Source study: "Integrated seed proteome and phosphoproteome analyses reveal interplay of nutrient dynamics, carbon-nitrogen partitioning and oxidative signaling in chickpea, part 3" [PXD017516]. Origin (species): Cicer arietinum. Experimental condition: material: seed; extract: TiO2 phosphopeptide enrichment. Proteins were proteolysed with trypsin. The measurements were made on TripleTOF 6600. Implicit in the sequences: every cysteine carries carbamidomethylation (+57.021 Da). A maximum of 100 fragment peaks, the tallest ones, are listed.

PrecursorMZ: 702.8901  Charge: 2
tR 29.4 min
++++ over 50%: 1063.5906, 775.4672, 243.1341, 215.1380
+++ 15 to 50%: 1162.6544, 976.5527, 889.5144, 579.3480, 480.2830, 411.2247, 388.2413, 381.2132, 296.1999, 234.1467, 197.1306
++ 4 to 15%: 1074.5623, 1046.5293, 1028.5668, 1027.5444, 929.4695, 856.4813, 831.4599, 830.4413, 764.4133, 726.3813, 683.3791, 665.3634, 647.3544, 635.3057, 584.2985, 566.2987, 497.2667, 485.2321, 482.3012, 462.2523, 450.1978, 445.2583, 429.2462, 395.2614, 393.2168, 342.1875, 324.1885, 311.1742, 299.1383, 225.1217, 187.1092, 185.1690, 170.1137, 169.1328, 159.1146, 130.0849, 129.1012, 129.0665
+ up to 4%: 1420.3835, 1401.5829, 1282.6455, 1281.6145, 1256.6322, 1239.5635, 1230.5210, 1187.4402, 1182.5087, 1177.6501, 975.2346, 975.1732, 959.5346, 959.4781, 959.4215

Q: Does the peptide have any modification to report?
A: No, none to report.

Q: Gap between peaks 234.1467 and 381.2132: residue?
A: That is a gap of 147.0665, so it matches phenylalanine (F) (residue mass 147.0684).

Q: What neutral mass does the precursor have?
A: By the relation M = (m/z − 1.00728) × 2, M is 1403.766 Da.

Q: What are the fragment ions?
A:
| m/z | ion |
|---|---|
| 234.15 | y2 |
| 381.21 | y3 |
| 480.28 | y4 |
| 579.35 | y5 |
| 775.47 | y7 |
| 388.24 | y7++ |
| 889.51 | y8 |
| 445.26 | y8++ |
| 976.55 | y9 |
| 1063.59 | y10 |
| 1162.65 | y11 |
| 243.13 | b2 |
| 129.10 | y1-H2O |
| 130.08 | y1-NH3 |
| 959.53 | y9-NH3 |
| 225.12 | b2-H2O |
| 324.19 | b3-H2O |
| 411.22 | b4-H2O |
| 215.14 | a2 |
| 159.11 | VS-CO internal |
| 169.13 | PV-CO internal |
| 187.11 | VS internal |
| 197.13 | PV internal |
| 296.20 | PVV internal |
| 311.17 | NPV internal |

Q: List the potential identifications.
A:
* EIVSSNPVVVFSK, 99%

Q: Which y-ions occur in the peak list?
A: y2, y3, y4, y5, y7, y8, y9, y10 and y11.

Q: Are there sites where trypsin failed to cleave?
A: It has none.

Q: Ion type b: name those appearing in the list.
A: b2.